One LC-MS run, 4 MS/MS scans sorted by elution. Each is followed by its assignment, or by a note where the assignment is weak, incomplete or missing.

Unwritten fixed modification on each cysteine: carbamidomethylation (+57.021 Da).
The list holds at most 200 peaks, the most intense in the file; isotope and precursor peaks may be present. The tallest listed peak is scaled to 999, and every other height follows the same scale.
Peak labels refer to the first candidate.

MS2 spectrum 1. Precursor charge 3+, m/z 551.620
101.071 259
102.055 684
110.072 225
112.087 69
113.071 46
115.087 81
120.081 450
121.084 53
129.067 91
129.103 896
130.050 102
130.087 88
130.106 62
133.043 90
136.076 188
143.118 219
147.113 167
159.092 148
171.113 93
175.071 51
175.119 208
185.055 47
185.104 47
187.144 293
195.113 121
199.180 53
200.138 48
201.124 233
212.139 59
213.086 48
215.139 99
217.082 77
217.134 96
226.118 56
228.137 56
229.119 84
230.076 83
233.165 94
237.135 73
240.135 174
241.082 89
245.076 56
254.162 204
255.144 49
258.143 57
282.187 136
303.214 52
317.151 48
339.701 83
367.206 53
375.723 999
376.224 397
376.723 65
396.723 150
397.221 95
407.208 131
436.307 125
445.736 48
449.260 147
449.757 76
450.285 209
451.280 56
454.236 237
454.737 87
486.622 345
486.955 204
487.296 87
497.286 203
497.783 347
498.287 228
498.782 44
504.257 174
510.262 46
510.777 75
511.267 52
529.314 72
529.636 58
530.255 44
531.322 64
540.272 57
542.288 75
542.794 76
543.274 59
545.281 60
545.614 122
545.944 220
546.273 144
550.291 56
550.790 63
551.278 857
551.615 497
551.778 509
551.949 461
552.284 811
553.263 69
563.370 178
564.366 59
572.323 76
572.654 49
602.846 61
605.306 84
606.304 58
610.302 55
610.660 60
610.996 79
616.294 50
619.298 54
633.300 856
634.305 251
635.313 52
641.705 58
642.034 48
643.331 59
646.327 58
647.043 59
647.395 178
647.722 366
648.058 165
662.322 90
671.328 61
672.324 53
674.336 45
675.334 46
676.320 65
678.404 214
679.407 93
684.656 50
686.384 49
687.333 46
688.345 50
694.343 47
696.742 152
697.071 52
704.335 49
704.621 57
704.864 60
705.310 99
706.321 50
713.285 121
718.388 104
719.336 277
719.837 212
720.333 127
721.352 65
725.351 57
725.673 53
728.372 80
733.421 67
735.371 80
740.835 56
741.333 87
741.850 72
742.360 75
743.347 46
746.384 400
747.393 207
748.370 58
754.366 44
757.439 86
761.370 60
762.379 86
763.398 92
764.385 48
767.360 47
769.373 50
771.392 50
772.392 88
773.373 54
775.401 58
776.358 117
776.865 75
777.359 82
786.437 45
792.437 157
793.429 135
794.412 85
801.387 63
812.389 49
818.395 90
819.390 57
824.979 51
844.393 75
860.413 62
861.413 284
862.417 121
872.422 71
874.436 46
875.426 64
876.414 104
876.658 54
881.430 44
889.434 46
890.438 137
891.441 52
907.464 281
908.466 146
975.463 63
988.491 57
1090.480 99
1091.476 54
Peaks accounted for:
* 102.055 = imm(E)
* 112.087 = imm(R-NH3)
* 120.081 = imm(F)
* 121.084 = imm(F) isotope
* 129.103 = y1-H2O
* 130.087 = y1-NH3
* 130.106 = y1-H2O isotope
* 147.113 = y1
* 217.134 = y3-NH3++
* 282.187 = y4++
* 303.214 = y2
* 317.151 = b5++
* 339.701 = y5++
* 396.723 = y6++
* 397.221 = y6++ isotope
* 450.285 = y3
* 454.236 = y7++
* 454.737 = y7++ isotope
* 504.257 = b4
* 510.777 = y8++
* 545.614 = parent-H2O+++
* 545.944 = parent-NH3+++
* 546.273 = parent-NH3+++ isotope
* 551.615 = parent+++
* 551.949 = parent+++ isotope
* 552.284 = parent+++ 2nd isotope
* 563.370 = y4
* 605.306 = a5
* 633.300 = b5
* 634.305 = b5 isotope
* 635.313 = b5 2nd isotope
* 718.388 = a6
* 728.372 = b6-H2O
* 746.384 = b6
* 747.393 = b6 isotope
* 792.437 = y6
* 844.393 = b7-NH3
* 861.413 = b7
* 862.417 = b7 isotope
* 890.438 = y7-NH3
* 891.441 = y7-NH3 isotope
* 907.464 = y7
* 908.466 = y7 isotope
* 975.463 = b8
* 1090.480 = b9
* 1091.476 = b9 isotope
Top hit: ARFEELN(+0.98)NDLFRK
Est. probability: 0.98
Formula: C73H113N21O23

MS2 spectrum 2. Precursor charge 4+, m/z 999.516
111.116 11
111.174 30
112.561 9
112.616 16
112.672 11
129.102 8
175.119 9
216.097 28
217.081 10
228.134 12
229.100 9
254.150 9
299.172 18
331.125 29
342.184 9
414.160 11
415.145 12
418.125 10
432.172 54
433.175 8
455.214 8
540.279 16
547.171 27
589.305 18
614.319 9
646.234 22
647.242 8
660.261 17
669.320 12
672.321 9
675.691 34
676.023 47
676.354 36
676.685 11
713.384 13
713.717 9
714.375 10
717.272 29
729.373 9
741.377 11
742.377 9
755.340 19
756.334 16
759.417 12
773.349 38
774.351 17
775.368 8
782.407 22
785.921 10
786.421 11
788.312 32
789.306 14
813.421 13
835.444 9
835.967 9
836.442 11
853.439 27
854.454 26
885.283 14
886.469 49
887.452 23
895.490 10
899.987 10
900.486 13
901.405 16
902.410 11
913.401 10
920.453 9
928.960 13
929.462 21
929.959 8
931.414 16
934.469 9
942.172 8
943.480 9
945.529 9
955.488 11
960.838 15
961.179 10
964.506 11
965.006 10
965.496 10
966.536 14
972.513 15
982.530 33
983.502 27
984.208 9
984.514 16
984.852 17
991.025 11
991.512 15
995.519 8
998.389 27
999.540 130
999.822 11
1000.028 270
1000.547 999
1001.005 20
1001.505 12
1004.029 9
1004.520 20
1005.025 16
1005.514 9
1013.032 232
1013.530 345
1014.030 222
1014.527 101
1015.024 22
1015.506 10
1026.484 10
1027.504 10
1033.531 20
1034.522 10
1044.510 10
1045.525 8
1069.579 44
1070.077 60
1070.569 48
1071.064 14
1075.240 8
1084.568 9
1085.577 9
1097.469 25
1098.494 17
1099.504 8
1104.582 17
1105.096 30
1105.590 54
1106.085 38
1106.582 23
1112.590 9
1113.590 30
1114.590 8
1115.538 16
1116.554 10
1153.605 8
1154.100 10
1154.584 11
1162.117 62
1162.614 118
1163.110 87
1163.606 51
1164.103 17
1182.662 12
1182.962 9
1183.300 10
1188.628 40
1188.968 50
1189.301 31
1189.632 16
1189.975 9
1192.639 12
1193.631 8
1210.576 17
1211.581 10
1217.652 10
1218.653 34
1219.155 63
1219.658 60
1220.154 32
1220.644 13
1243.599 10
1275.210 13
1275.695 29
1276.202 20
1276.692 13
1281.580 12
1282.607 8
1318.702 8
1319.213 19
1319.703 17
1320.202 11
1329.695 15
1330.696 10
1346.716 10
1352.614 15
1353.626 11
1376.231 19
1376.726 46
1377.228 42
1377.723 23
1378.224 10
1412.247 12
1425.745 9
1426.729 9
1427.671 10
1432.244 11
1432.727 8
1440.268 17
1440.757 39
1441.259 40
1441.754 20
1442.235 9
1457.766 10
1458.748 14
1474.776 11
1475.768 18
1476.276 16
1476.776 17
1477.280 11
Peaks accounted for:
* 175.119 = y1
* 216.097 = b2
* 217.081 = int(DT)
* 228.134 = int(NL)
* 229.100 = int(PM)
* 331.125 = b3
* 342.184 = int(PMI)
* 414.160 = b4-H2O
* 415.145 = b4-NH3
* 432.172 = b4
* 433.175 = b4 isotope
* 455.214 = int(PEEV)
* 589.305 = y5
* 660.261 = b6
* 675.691 = y17+++
* 676.023 = y17+++ isotope
* 676.354 = y17+++ 2nd isotope
* 676.685 = y17+++ 3rd isotope
* 713.384 = y18+++
* 713.717 = y18+++ isotope
* 729.373 = y12++
* 755.340 = b7-H2O
* 756.334 = b7-NH3
* 773.349 = b7
* 774.351 = b7 isotope
* 785.921 = y13++
* 786.421 = y13++ isotope
* 899.987 = y15++
* 900.486 = y15++ isotope
* 913.401 = b9-H2O
* 931.414 = b9
* 955.488 = y16-H2O++
* 964.506 = y16++
* 965.006 = y16++ isotope
* 1004.029 = y17-H2O++
* 1004.520 = y17-NH3++
* 1005.025 = y17-NH3++ isotope
* 1013.032 = y17++
* 1013.530 = y17++ isotope
* 1014.030 = y17++ 2nd isotope
* 1014.527 = y17++ 3rd isotope
* 1026.484 = b10-H2O
* 1044.510 = b10
* 1069.579 = y18++
* 1070.077 = y18++ isotope
* 1098.494 = b11-NH3
* 1099.504 = b11-NH3 isotope
* 1105.096 = y19++
* 1105.590 = y19++ isotope
* 1106.085 = y19++ 2nd isotope
* 1106.582 = y19++ 3rd isotope
* 1115.538 = b11
* 1153.605 = y20-H2O++
* 1154.100 = y20-H2O++ isotope
* 1162.614 = y20++
* 1163.110 = y20++ isotope
* 1163.606 = y20++ 2nd isotope
* 1164.103 = y20++ 3rd isotope
* 1192.639 = y10
* 1219.155 = y21++
* 1219.658 = y21++ isotope
* 1220.154 = y21++ 2nd isotope
* 1243.599 = b13
* 1275.695 = y22++
* 1276.202 = y22++ isotope
* 1319.213 = y23++
* 1329.695 = y11
* 1330.696 = y11 isotope
* 1376.231 = y24++
* 1376.726 = y24++ isotope
* 1377.228 = y24++ 2nd isotope
* 1377.723 = y24++ 3rd isotope
* 1427.671 = b15-NH3
* 1440.268 = y26++
* 1440.757 = y12-NH3
* 1441.754 = y12-NH3 isotope
* 1457.766 = y12
* 1475.768 = y27++
* 1476.276 = y27++ isotope
* 1476.776 = y27++ 2nd isotope
* 1477.280 = y27++ 3rd isotope
Top hit: TNDTPMIGTLAGANSLLN(+0.98)ALPEEVIQHTFNLKSQQAR picked at isotope +1
Est. probability: 0.75
Alternative assignments: TNDTPMIGTLAGAN(+0.98)SLLNALPEEVIQHTFNLKSQQAR picked at isotope +1, 0.10

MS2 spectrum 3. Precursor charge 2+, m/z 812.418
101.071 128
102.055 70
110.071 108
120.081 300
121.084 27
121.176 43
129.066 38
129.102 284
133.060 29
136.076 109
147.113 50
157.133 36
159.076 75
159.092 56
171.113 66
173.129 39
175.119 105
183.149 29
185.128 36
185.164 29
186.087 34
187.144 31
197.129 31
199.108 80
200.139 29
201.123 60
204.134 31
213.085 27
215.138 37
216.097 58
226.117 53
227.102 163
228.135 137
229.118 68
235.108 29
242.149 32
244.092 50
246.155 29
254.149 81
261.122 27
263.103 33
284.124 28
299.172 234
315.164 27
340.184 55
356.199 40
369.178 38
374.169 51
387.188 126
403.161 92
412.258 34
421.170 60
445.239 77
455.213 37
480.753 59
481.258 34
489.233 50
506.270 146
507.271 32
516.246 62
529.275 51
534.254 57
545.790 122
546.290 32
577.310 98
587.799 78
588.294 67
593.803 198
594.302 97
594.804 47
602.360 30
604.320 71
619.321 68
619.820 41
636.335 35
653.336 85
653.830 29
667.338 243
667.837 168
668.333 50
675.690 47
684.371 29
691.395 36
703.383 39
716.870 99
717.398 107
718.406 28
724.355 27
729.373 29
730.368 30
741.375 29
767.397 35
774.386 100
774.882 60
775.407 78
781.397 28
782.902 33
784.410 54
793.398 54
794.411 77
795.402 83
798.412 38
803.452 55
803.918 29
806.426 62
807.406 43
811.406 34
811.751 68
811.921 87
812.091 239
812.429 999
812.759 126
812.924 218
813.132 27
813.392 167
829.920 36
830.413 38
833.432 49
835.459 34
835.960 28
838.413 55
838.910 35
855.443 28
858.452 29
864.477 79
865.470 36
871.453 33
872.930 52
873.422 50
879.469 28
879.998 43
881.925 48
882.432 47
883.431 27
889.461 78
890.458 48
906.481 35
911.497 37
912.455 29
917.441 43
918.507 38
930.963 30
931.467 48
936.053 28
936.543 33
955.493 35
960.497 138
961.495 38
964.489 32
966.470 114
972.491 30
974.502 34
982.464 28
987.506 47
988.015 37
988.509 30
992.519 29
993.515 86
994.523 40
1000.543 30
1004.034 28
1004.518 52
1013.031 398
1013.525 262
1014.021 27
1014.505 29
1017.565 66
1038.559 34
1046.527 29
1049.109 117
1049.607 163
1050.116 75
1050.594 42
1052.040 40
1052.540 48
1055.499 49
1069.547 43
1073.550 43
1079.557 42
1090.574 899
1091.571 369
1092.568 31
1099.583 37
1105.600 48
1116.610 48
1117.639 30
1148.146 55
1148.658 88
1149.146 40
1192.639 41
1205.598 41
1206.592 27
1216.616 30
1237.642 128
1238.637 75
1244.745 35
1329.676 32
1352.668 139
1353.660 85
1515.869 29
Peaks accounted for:
* 102.055 = imm(E)
* 120.081 = imm(F)
* 121.084 = imm(F) isotope
* 159.076 = b2
* 175.119 = y1
* 246.155 = y2
* 254.149 = b3-H2O
* 369.178 = b4-H2O
* 374.169 = int(FPE)
* 387.188 = b4
* 516.246 = b5-H2O
* 534.254 = b5
* 545.790 = y9++
* 546.290 = y9++ isotope
* 604.320 = y5
* 619.321 = y10++
* 619.820 = y10++ isotope
* 864.477 = y7
* 993.515 = y8
* 994.523 = y8 isotope
* 1073.550 = y9-NH3
* 1090.574 = y9
* 1091.571 = y9 isotope
* 1092.568 = y9 2nd isotope
* 1237.642 = y10
* 1238.637 = y10 isotope
* 1352.668 = y11
Top hit: GTIDFPEFLNLMAR
Est. probability: 0.99
Formula: C74H114N18O21S

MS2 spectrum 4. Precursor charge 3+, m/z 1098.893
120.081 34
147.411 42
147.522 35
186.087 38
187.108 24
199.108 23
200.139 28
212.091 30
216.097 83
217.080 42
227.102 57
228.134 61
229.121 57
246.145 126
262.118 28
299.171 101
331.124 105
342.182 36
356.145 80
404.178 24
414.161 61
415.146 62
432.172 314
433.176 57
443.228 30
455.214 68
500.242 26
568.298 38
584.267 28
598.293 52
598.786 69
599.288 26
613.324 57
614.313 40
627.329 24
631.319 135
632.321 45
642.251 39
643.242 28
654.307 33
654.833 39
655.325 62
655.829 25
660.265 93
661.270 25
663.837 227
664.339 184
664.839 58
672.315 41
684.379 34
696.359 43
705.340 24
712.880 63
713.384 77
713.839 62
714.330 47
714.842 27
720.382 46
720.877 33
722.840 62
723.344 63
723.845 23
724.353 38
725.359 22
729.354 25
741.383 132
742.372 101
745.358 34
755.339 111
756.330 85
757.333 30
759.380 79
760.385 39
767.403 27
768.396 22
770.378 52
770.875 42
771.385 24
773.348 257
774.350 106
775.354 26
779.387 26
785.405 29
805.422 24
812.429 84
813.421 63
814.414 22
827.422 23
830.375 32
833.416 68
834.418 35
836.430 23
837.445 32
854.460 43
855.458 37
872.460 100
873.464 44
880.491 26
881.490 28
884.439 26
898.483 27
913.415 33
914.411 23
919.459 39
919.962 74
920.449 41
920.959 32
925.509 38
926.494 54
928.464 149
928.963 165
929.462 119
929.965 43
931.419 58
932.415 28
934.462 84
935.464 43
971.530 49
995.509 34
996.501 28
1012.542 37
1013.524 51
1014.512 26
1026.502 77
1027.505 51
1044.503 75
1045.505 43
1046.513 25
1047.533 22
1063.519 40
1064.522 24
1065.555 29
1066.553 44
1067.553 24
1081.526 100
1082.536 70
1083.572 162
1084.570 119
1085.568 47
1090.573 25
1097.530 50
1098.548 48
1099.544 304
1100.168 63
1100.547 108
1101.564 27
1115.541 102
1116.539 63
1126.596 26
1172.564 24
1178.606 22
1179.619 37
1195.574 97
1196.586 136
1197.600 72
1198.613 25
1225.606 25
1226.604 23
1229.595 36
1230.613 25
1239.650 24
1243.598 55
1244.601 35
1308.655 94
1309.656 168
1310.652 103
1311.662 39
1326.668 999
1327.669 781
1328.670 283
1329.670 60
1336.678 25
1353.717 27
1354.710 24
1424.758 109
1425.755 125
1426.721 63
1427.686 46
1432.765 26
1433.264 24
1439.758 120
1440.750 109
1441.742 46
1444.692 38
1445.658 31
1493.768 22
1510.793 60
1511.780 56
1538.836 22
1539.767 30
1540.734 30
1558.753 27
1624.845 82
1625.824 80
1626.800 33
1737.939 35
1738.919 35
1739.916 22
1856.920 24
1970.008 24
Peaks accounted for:
* 120.081 = imm(F)
* 186.087 = int(AN)
* 199.108 = int(TP)
* 216.097 = b2
* 217.080 = int(DT)
* 227.102 = int(PE)
* 228.134 = y2-H2O
* 229.121 = y2-NH3
* 246.145 = y2
* 262.118 = int(FN)
* 299.171 = int(LNA)
* 331.124 = b3
* 342.182 = int(PMI)
* 356.145 = int(PEE)
* 404.178 = a4
* 414.161 = b4-H2O
* 415.146 = b4-NH3
* 432.172 = b4
* 433.176 = b4 isotope
* 455.214 = int(PEEV)
* 568.298 = int(PEEVI)
* 631.319 = y5
* 632.321 = y5 isotope
* 642.251 = b6-H2O
* 643.242 = b6-NH3
* 654.833 = y11-H2O++
* 655.325 = y11-NH3++
* 655.829 = y11-NH3++ isotope
* 660.265 = b6
* 661.270 = b6 isotope
* 663.837 = y11++
* 664.339 = y11++ isotope
* 664.839 = y11++ 2nd isotope
* 696.359 = int(PEEVIQ)
* 720.382 = y12++
* 720.877 = y12++ isotope
* 745.358 = a7
* 755.339 = b7-H2O
* 756.330 = b7-NH3
* 757.333 = b7-NH3 isotope
* 759.380 = y6
* 760.385 = y6 isotope
* 773.348 = b7
* 774.350 = b7 isotope
* 775.354 = b7 2nd isotope
* 830.375 = b8
* 854.460 = y7-H2O
* 855.458 = y7-H2O isotope
* 872.460 = y7
* 873.464 = y7 isotope
* 913.415 = b9-H2O
* 914.411 = b9-H2O isotope
* 931.419 = b9
* 932.415 = b9 isotope
* 971.530 = y8
* 1026.502 = b10-H2O
* 1027.505 = b10-H2O isotope
* 1044.503 = b10
* 1045.505 = b10 isotope
* 1046.513 = b10 2nd isotope
* 1090.573 = y20++
* 1115.541 = b11
* 1116.539 = b11 isotope
* 1172.564 = b12
* 1243.598 = b13
* 1244.601 = b13 isotope
* 1308.655 = y11-H2O
* 1309.656 = y11-NH3
* 1310.652 = y11-NH3 isotope
* 1311.662 = y11-NH3 2nd isotope
* 1326.668 = y11
* 1327.669 = y11 isotope
* 1328.670 = y11 2nd isotope
* 1329.670 = y11 3rd isotope
* 1439.758 = y12
* 1440.750 = y12 isotope
* 1441.742 = y12 2nd isotope
* 1493.768 = y13-NH3
* 1510.793 = y13
* 1540.734 = b16-NH3
* 1624.845 = y14
Top hit: TNDTPMIGTLAGANSLLNALPEEVIQHTFNL
Est. probability: 0.99
Formula: C144H232N38O48S

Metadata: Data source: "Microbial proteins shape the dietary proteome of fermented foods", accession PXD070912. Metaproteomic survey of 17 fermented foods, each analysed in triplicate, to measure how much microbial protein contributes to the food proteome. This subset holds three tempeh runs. Sample details: material: tempeh; extract: SDS lysate, S-Trap tryptic peptides. Protease used: trypsin. Data were collected with HCD fragmentation on Orbitrap Exploris 480.